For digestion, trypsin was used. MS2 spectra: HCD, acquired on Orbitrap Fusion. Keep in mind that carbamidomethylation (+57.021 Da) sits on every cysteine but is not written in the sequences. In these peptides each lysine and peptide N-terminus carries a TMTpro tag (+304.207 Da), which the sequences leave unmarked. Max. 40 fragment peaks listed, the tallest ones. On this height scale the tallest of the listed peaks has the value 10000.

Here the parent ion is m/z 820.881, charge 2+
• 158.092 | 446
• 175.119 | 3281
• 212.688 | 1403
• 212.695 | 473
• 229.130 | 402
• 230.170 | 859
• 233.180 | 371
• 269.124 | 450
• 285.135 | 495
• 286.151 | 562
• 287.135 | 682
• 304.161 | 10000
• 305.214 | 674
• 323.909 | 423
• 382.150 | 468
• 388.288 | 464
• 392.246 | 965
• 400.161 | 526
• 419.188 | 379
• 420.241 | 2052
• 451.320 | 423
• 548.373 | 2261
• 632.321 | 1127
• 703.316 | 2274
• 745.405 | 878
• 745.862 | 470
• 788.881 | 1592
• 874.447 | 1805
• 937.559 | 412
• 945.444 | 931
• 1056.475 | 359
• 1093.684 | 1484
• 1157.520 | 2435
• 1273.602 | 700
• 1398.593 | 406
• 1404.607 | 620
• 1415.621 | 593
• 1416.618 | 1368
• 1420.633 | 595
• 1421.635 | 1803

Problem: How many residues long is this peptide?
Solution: 10 amino acid residues.

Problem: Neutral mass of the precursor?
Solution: Evaluating 2 × (m/z − 1.00728) gives 1639.747 Da.

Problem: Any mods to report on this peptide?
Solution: The answer is yes: oxidation on M2.

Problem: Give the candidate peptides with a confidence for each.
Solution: DM[Oxidation]ELEHFDER
ID confidence: firm
Close rivals: nothing close

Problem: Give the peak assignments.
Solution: [(158.092, "y1-17"), (175.119, "y1"), (285.135, "internal-HF"), (286.151, "y2-18"), (287.135, "y2-17"), (304.161, "y2"), (305.214, "cleaved tag"), (392.246, "a1"), (400.161, "internal-HFD"), (419.188, "y3"), (420.241, "b1"), (632.321, "b3-64"), (703.316, "y5"), (745.405, "b4-64"), (788.881, "precursor-64(2+)"), (874.447, "b5-64"), (945.444, "y7"), (1056.475, "y8-18"), (1157.520, "y9-64"), (1273.602, "b8-64")]

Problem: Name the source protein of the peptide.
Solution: RCG50095 (rCG_50095, A6JVF0), residues 6 to 15; the same sequence is also encoded elsewhere (other genes: 1).

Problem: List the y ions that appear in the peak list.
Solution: y1, y2, y3, y5 and y7.